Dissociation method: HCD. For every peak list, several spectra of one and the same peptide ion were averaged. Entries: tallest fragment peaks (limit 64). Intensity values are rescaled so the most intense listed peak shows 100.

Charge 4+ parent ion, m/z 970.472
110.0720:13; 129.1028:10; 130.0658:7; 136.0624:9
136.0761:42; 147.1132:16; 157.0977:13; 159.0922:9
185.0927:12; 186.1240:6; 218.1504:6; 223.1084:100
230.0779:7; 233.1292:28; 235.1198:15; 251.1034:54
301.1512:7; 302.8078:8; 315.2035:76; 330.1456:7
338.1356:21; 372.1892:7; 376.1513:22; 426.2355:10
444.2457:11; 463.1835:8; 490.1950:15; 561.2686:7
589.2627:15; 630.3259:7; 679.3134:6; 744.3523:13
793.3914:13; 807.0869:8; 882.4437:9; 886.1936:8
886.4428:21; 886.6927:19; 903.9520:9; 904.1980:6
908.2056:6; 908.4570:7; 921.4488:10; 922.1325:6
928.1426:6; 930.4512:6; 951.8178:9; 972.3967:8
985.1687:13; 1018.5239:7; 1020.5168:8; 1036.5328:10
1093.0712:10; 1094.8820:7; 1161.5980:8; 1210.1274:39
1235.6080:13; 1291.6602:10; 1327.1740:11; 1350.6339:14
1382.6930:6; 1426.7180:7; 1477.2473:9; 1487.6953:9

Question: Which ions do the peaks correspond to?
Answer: 110.07 H immonium, 129.10 y1-H2O+, 136.08 Y immonium, 147.11 y1+, 157.10 internal-SP-CO, 159.09 W immonium, 185.09 internal-SP, 218.15 y2+, 223.11 a2+, 230.08 internal-DN, 235.12 internal-PH, 251.10 b2+, 301.15 internal-TAQ, 315.20 y3+, 338.14 b3+, 372.19 internal-TAQA, 376.15 internal-PYD, 426.24 y4-H2O+, 444.25 y4+, 463.18 internal-SPYD, 490.20 internal-PYDN, 589.26 internal-PYDNV, 630.33 y5+, 744.35 y12++, 793.39 y6+, 807.09 y21+++, 886.19 y31++++, 886.44 y31++++ iso1, 886.69 y31++++ iso2, 921.45 y7+, 930.45 y16++, 985.17 y26+++, 1020.52 y8+, 1036.53 y18++, 1093.07 y19++, 1161.60 y20++, 1210.13 y21++, 1235.61 y10+, 1291.66 y22++, 1327.17 y23++, 1350.63 y11+, 1382.69 y24-NH3++, 1426.72 y25++, 1477.25 y26++, 1487.70 y12+

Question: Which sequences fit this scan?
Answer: SYSPYDNVTAQAYPHLLVTTGLHDSQVQYWEPAK
Probability: 99%